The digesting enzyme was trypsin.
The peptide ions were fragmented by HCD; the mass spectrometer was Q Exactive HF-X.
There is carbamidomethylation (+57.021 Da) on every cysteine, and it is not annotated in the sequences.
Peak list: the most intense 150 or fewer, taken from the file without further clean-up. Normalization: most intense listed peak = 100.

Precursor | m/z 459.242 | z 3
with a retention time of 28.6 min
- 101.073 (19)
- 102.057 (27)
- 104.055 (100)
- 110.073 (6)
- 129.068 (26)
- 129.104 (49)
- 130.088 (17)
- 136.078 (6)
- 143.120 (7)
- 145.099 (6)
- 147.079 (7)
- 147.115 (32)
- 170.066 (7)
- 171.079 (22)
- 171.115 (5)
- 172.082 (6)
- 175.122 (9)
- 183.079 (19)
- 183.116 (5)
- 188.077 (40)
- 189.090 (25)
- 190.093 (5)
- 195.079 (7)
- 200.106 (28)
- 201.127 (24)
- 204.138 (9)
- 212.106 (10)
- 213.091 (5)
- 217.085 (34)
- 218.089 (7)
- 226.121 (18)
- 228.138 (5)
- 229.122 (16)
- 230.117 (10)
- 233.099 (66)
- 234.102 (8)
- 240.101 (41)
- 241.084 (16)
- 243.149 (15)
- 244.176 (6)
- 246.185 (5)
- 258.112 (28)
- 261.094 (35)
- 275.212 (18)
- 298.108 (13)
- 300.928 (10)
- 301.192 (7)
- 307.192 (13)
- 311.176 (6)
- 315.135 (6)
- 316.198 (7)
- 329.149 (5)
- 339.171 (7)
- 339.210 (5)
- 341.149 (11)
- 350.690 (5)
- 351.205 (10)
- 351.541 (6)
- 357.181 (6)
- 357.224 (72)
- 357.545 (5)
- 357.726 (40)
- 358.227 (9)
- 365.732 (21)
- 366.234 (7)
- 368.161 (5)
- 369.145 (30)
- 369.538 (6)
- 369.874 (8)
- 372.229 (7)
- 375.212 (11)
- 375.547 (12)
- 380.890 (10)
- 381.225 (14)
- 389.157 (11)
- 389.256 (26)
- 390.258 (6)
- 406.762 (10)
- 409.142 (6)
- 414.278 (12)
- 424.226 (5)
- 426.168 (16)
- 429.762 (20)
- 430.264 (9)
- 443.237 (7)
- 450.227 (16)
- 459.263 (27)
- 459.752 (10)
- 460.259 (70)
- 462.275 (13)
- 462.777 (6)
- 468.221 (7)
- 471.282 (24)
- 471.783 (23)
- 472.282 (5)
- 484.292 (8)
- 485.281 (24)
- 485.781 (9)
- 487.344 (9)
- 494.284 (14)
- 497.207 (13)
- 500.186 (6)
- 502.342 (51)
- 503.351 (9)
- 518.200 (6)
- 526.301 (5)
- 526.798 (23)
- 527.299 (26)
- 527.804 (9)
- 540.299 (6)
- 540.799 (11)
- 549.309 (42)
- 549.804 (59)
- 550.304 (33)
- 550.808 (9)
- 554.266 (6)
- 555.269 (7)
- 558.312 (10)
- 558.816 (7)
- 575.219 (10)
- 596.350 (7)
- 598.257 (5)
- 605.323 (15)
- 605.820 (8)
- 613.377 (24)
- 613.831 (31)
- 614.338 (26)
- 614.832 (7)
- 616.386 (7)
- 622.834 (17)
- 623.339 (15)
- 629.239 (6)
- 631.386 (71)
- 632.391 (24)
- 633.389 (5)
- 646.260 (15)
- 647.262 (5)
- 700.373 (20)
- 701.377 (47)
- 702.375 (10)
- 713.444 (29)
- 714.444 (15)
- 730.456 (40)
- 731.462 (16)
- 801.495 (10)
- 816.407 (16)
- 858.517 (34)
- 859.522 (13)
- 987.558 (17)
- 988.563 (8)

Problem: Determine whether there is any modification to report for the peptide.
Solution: No, there is none to report.

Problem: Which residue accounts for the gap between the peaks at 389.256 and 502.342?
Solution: The difference is 113.086, which corresponds to leucine or isoleucine (L/I), residue mass 113.084.

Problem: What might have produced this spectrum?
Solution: MEQEGAVELNKK
Reliability: confident
Not ruled out: none

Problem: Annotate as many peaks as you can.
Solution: {"147.115": "y1", "275.212": "y2", "389.256": "y3", "502.342": "y4", "631.386": "y5", "316.198": "y5^2+", "730.456": "y6", "365.732": "y6^2+", "801.495": "y7", "858.517": "y8", "429.762": "y8^2+", "987.558": "y9", "494.284": "y9^2+", "558.312": "y10^2+", "622.834": "y11^2+", "261.094": "b2", "389.157": "b3", "518.200": "b4", "575.219": "b5", "646.260": "b6", "129.104": "y1-H2O", "130.088": "y1-NH3", "372.229": "y3-NH3", "613.377": "y5-H2O", "307.192": "y5-H2O^2+", "485.281": "y9-H2O^2+", "549.309": "y10-H2O^2+", "549.804": "y10-NH3^2+", "613.831": "y11-H2O^2+", "500.186": "b4-H2O", "629.239": "b6-NH3", "233.099": "a2", "228.138": "internal-GAV", "240.101": "internal-EGA-H2O", "258.112": "internal-EGA", "315.135": "internal-QEG", "339.171": "internal-ELN-H2O", "357.181": "internal-ELN", "101.073": "imm Q", "102.057": "imm E", "104.055": "imm M", "234.102": "a2 iso1", "366.234": "y6^2+ iso1", "390.258": "y3 iso1", "430.264": "y8^2+ iso1", "485.781": "y9-H2O^2+ iso1", "550.304": "y10-NH3^2+ iso1", "550.808": "y10-NH3^2+ iso2", "558.816": "y10^2+ iso1", "614.338": "y11-H2O^2+ iso1", "623.339": "y11^2+ iso1", "632.391": "y5 iso1", "633.389": "y5 iso2", "647.262": "b6 iso1", "731.462": "y6 iso1", "859.522": "y8 iso1", "988.563": "y9 iso1"}